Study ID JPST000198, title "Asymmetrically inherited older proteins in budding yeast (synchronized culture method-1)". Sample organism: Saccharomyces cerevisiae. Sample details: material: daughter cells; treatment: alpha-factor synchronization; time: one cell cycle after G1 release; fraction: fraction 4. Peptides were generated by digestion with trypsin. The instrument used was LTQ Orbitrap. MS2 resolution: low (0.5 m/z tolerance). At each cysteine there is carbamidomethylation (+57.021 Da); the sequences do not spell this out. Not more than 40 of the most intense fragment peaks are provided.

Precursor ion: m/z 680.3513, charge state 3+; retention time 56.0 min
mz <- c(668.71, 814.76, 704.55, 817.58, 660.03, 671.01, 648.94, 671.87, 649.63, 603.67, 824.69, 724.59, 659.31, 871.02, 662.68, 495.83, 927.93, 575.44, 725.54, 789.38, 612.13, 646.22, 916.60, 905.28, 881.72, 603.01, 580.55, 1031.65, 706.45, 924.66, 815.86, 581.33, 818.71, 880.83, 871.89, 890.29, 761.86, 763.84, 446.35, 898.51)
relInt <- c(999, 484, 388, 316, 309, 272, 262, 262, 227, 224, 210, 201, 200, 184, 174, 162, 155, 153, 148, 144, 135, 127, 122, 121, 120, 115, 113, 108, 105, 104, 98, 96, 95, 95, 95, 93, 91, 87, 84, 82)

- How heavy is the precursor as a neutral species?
  The expression (m/z − 1.00728) × 3 evaluates to 2038.032 Da.

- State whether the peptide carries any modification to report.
  None.

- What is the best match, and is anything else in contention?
  QGLISEDHKDVIEEALSR (confidence 99%)

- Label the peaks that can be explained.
  446.35 is y4, 575.44 is y5, 704.55 is y6, 817.58 is y7, 916.60 is y8, 1031.65 is y9, 580.55 is y10(2+), 648.94 is y11(2+), 706.45 is y12(2+), 814.76 is y14(2+), 871.02 is y15(2+), 927.93 is y16(2+), 612.13 is b11(2+), 668.71 is b12(2+), 603.01 is b11-H2O(2+), 818.71 is y7 isotope

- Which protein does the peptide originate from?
  U3 small nucleolar RNA-associated protein 7 (UTP7, P40055), residues 535 to 552.

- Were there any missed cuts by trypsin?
  The count is 1, after K9.

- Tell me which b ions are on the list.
  b11 and b12.

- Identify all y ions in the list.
  y4, y5, y6, y7, y8, y9, y10, y11, y12, y14, y15 and y16.